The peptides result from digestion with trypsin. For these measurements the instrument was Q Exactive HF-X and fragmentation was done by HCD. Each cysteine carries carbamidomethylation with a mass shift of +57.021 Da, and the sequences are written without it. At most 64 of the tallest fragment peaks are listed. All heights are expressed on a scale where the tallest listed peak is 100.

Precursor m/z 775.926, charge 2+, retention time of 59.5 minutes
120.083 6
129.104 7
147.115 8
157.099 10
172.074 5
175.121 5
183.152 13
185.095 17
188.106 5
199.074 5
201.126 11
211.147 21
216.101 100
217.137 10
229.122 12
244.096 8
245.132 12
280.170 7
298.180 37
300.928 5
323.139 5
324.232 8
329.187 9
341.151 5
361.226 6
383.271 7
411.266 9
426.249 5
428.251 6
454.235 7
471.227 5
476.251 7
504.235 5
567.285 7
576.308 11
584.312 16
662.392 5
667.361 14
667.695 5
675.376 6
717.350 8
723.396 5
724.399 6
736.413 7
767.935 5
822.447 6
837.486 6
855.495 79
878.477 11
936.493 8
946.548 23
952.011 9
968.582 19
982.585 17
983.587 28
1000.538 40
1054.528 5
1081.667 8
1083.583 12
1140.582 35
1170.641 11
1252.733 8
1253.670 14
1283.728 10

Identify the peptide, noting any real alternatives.
SPLLGFNFVTDNVK
Estimated confidence: near certain

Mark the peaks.
120.083 is Imm-F, 129.104 is y1-H2O, 147.115 is y1, 157.099 is a2, 185.095 is b2, 280.170 is b3-H2O, 298.180 is b3, 324.232 is PLL internal, 383.271 is a4, 411.266 is b4, 576.308 is y5, 675.376 is y6, 822.447 is y7, 936.493 is y8, 1140.582 is y10, 1253.670 is y11
Likely also present: DLAGNLLPHFISVR/2 at m/z 776.45, with 175.121 is y1, 229.122 is b2, 361.226 is y3, 471.227 is b5, 584.312 is b6, 855.495 is y7, 968.582 is y8, 1081.667 is y9, 1252.733 is y11